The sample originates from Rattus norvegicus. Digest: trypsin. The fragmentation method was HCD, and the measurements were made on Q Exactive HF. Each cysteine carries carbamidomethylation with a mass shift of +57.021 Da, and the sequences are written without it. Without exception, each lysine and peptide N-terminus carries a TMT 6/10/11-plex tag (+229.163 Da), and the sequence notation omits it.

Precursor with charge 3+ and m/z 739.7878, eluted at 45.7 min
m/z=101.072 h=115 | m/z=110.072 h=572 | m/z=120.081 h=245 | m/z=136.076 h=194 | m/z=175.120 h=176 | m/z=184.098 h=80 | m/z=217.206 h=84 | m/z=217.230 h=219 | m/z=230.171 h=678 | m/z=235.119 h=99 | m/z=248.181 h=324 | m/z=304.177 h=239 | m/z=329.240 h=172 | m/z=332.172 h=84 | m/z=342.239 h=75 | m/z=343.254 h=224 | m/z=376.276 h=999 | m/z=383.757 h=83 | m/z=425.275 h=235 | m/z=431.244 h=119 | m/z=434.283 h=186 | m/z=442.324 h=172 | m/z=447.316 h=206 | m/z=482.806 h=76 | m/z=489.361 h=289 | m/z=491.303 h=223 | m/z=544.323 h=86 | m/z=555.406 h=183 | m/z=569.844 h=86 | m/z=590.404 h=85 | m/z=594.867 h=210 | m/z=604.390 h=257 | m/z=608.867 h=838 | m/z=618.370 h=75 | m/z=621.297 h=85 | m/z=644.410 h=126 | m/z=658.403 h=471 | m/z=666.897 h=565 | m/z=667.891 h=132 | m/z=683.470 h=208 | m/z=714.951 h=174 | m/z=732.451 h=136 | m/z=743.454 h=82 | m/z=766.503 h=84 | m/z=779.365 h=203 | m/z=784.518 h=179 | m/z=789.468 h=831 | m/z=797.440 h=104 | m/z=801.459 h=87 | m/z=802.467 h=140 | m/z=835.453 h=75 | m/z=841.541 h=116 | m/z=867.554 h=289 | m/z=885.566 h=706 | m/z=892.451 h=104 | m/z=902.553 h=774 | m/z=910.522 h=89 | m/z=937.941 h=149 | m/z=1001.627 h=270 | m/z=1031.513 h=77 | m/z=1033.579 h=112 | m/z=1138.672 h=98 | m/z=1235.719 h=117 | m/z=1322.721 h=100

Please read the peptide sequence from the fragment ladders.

A neutral mass of 2216.342 Da follows from the precursor at m/z 739.7878 with charge 3+.

y ions: C-terminus first, starting mass water plus a proton (19.018):
y1 376.276: +357.258 = K(+229.16)
y2 491.303: +115.027 = D
y3 604.390: +113.087 = L/I
y4 732.451: +128.061 = Q
y5 789.468: +57.017 = G
y6 902.553: +113.085 = L/I
y7 1001.627: +99.074 = V
y8 1138.672: +137.045 = H
y9 1235.719: +97.047 = P
Remainder from the last y ion to MH+: 981.63 = an unassigned stretch

b series, N-terminal residue first, counted from a proton (1.007):
b1 329.240: +328.233 = V with the terminal +229.16
b2 442.324: +113.084 = L/I
b3 555.406: +113.082 = L/I
b4 683.470: +128.064 = Q
b5 784.518: +101.048 = T
b6 885.566: +101.048 = T

Across the two ladders, b 885.566 to the complement of y 1235.719: 97.07 = P

VLLQTTPPHVIGQLDK matches; calculated mass 2216.330 Da. Note that the steps do not separate L from I.

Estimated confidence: 99%
Explained peaks: 101.072 -> imm. Q, 110.072 -> imm. H, 230.171 -> whole tag, 235.119 -> int(PH), 329.240 -> b_1, 332.172 -> int(PPH), 376.276 -> y_1, 431.244 -> int(PPHV), 442.324 -> b_2, 491.303 -> y_2, 544.323 -> int(PPHVI), 555.406 -> b_3, 569.844 -> y_8++, 604.390 -> y_3, 608.867 -> b_9++, 618.370 -> y_9++, 658.403 -> b_10++, 666.897 -> y_10++, 683.470 -> b_4, 714.951 -> b_11++, 732.451 -> y_4, 743.454 -> b_12++, 766.503 -> b_5-H2O, 784.518 -> b_5, 789.468 -> y_5, 867.554 -> b_6-H2O, 885.566 -> b_6, 902.553 -> y_6, 1001.627 -> y_7, 1138.672 -> y_8, 1235.719 -> y_9